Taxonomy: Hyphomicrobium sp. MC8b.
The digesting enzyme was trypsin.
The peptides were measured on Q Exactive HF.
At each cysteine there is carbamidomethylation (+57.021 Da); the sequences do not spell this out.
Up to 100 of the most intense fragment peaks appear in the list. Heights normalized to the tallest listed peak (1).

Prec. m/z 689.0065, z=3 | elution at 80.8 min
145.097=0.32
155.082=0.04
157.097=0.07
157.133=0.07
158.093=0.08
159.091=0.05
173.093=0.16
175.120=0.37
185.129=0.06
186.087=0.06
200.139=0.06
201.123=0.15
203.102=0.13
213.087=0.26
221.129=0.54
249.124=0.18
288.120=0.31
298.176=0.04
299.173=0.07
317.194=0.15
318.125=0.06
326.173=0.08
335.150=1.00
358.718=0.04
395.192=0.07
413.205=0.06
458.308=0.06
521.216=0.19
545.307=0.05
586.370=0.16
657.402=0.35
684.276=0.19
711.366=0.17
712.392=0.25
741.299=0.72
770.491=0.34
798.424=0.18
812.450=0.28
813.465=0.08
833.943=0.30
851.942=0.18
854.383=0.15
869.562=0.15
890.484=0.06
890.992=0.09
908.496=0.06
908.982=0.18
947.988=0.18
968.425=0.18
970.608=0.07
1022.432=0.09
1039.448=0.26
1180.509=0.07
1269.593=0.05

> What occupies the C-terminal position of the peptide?
It is arginine (R).

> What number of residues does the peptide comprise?
Residue count: 19.

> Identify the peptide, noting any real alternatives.
TTPDISLNAIANLGYADCR (confidence 0.99)

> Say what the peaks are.
158.093  y1-NH3
175.120  y1
203.102  b2
299.173  int(LNA)
318.125  y2-NH3
326.173  int(PDI)
335.150  y2
413.205  int(PDIS)
521.216  y4
684.276  y5
741.299  y6
854.383  y7
968.425  y8
1022.432  y9-NH3